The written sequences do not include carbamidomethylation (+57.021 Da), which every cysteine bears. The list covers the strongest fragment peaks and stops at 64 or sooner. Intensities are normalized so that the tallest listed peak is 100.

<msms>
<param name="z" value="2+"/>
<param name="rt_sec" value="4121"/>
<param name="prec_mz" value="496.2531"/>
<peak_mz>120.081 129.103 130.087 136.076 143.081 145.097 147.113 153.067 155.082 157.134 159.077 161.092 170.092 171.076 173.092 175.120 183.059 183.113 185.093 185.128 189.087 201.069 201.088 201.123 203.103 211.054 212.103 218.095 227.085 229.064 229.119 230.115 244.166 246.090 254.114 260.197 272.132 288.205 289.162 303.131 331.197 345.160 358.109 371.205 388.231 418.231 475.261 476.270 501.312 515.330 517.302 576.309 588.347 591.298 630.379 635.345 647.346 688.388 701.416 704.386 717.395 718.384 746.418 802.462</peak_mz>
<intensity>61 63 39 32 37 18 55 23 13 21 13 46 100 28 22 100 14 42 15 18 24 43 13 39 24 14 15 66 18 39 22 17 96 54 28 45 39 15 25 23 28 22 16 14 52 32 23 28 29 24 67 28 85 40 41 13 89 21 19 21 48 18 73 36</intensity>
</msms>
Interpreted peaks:
- 175.120: y(1)
- 218.095: a(2)
- 229.064: b(2)-NH3
- 246.090: b(2)
- 272.132: y(2)-NH3
- 289.162: y(2)
- 345.160: b(3)
- 371.205: y(3)-NH3
- 388.231: y(3)
- 475.261: y(4)
- 576.309: y(5)
- 647.346: y(6)
- 746.418: y(7)
Interpretation: NMVATSVNR
Probability correct: 99%
Other possibilities: none in contention
Theoretical neutral mass: 990.4917 Da
Error: -0.0 ppm
Share of listed intensity explained: 27%
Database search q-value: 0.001
Taxon: Aspergillus fumigatus

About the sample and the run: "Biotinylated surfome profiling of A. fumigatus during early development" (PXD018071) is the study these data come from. The sample was sourced from Aspergillus fumigatus CEA10. Experimental condition: strain: CEA10; extract: SDS buffer extract. Proteins were digested with trypsin. Tandem mass spectra were obtained on Q Exactive HF.